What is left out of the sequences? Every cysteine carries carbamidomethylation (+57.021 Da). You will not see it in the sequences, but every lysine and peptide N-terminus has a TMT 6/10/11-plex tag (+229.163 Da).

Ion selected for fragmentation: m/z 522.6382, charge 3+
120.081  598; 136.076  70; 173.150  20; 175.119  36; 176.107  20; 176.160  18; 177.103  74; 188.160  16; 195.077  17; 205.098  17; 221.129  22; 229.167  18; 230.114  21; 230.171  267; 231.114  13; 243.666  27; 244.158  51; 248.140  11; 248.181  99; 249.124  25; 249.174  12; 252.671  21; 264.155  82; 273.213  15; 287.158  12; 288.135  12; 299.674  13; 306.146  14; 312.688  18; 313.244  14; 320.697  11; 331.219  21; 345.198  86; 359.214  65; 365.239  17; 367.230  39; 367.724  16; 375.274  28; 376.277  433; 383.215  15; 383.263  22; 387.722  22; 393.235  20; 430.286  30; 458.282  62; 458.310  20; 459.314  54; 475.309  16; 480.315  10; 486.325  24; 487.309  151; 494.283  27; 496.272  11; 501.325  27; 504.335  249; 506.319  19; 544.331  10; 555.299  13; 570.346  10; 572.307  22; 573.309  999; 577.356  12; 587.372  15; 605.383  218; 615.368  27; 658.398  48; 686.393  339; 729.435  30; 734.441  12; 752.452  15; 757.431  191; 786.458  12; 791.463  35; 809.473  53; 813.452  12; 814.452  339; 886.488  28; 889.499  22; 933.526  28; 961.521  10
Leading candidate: DLDIAGFTQK (0.99)
Monoisotopic mass: 1564.8867 Da
Bond coverage: 9 of 9
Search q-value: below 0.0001
From protein: Unconventional myosin-XVIIIa (Myo18a, Q9JMH9)
Position in protein: 1502-1511
Species: Mus musculus
Precursor neutral mass: 1564.893 Da
Order taken from the database: none
Interpreted peaks: 120.081 = immonium F; 177.103 = internal-GF-CO; 205.098 = internal-GF; 221.129 = internal-FT-CO; 230.114 = internal-TQ; 230.171 = whole tag; 231.114 = internal-FT-H2O; 244.158 = y2-NH3²⁺; 249.124 = internal-FT; 252.671 = y2²⁺; 288.135 = internal-GFT-H2O; 306.146 = internal-GFT; 345.198 = b1; 367.724 = y4-H2O²⁺; 376.277 = y1; 430.286 = a2; 458.282 = b2; 486.325 = y2-H2O; 487.309 = y2-NH3; 504.335 = y2; 555.299 = b3-H2O; 573.309 = b3; 587.372 = y3-H2O; 605.383 = y3; 658.398 = a4; 686.393 = b4; 729.435 = a5; 734.441 = y4-H2O; 752.452 = y4; 757.431 = b5; 786.458 = a6; 791.463 = y5-H2O; 809.473 = y5; 814.452 = b6; 933.526 = a7; 961.521 = b7

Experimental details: The sample analysed here came from Mus musculus. The sample: material: spinal cord, Triton X-100 insoluble fraction; extract: 0.5% Triton X-100 insoluble fraction. Cleaved with trypsin. Analysis was carried out on Orbitrap Fusion Lumos.